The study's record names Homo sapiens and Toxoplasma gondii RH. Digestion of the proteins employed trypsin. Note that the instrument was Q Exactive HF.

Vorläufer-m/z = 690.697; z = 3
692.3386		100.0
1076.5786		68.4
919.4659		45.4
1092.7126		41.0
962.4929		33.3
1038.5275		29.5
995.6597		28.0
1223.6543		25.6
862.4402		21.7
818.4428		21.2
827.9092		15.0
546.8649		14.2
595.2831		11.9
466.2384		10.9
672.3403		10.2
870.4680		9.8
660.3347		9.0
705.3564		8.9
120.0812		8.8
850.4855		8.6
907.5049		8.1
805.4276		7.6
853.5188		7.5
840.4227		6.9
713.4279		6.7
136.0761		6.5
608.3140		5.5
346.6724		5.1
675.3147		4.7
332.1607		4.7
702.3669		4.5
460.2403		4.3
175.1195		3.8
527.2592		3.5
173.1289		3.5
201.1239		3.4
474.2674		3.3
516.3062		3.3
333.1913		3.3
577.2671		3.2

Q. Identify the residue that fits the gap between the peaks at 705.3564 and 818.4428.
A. Observed 113.0864, residue mass 113.0841, matched to leucine or isoleucine (L/I).

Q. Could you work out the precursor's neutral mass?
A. 2069.069 Da. Working: subtract the proton mass 1.00728 from the m/z, then multiply by 3.

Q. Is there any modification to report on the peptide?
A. No, none to report.

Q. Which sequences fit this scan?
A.
1. SPFIYPLYGLGGLPEGFSR	0.99

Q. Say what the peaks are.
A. 120.08 = F immonium, 136.08 = Y immonium, 175.12 = y(1)+, 332.16 = b(3)+, 346.67 = y(6)++, 460.24 = y(9)++, 466.24 = y(4)+, 577.27 = y(5)-H2O+, 595.28 = y(5)+, 608.31 = b(5)+, 675.31 = y(6)-NH3+, 692.34 = y(6)+, 705.36 = b(6)+, 805.43 = y(7)+, 818.44 = b(7)+, 862.44 = y(8)+, 919.47 = y(9)+, 1038.53 = b(9)+

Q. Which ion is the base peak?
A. You are looking at y(6)+ at m/z 692.3386, which corresponds to the last 6 residues (PEGFSR), charge 1+.